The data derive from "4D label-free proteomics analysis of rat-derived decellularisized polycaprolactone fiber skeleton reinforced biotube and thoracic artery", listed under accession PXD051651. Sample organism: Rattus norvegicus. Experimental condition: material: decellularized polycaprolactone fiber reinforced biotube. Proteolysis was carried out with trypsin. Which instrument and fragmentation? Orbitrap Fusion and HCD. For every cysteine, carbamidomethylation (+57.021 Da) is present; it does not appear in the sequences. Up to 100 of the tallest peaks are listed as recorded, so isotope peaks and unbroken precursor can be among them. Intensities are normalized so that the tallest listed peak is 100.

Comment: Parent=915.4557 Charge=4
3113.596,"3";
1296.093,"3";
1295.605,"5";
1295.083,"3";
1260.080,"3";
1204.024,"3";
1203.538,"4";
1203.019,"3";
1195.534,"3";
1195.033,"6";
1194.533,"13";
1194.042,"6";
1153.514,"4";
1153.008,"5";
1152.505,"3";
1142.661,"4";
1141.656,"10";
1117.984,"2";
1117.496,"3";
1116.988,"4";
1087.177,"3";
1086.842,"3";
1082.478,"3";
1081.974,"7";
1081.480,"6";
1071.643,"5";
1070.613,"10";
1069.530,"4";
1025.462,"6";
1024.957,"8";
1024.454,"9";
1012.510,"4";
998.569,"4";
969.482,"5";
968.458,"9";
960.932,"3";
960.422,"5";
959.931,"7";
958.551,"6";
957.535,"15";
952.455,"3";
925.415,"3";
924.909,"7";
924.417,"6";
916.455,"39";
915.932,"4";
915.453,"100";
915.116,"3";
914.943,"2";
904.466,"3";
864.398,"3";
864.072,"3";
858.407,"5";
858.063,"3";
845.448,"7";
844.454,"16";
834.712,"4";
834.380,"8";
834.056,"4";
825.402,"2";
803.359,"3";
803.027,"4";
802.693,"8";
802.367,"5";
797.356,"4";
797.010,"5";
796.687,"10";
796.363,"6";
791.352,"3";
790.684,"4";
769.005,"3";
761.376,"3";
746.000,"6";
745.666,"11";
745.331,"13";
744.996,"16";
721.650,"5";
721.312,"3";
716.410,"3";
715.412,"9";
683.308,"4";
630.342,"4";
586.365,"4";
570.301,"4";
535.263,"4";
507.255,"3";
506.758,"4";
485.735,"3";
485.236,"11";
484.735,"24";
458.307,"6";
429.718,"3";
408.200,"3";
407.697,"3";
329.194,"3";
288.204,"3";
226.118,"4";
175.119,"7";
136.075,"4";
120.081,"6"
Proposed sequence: SAHLCQPAGIHICDGTEAENAATLALLEEQGLIR
Est. probability: 99%
Also possible: -
Chemical formula: C154H252N46O53S2
Theoretical neutral mass: 3657.7879 Da
Mass error: +1.6 ppm
Explained intensity: 54%
Bond coverage: 17 of 33
Residues whose order the peaks leave open: S1-E17
Fragment ions:
* 175.119 = y1+
* 226.118 = internal QP
* 288.204 = y2+
* 458.307 = y4+
* 586.365 = y5+
* 683.308 = b19+++
* 715.412 = y6+
* 716.410 = y6+ 13C
* 721.312 = b20+++
* 721.650 = b20+++ 13C
* 744.996 = b21+++
* 745.331 = b21+++ 13C
* 745.666 = b21+++ 13C2
* 746.000 = b21+++ 13C3
* 802.367 = b23+++
* 844.454 = y7+
* 915.453 = prec++++
* 924.417 = b17++
* 957.535 = y8+
* 959.931 = b18++
* 1024.454 = b19++
* 1024.957 = b19++ 13C
* 1025.462 = b19++ 13C2
* 1070.613 = y9+
* 1081.480 = b20++
* 1081.974 = b20++ 13C
* 1082.478 = b20++ 13C2
* 1086.842 = b31+++
* 1087.177 = b31+++ 13C
* 1116.988 = b21++
* 1117.496 = b21++ 13C
* 1141.656 = y10+
* 1142.661 = y10+ 13C
* 1152.505 = b22++
* 1153.008 = b22++ 13C
* 1153.514 = b22++ 13C2
* 1194.042 = b23-H2O++
* 1194.533 = b23-NH3++
* 1195.033 = b23-NH3++ 13C
* 1195.534 = b23-NH3++ 13C2
* 1203.019 = b23++
* 1295.083 = b25++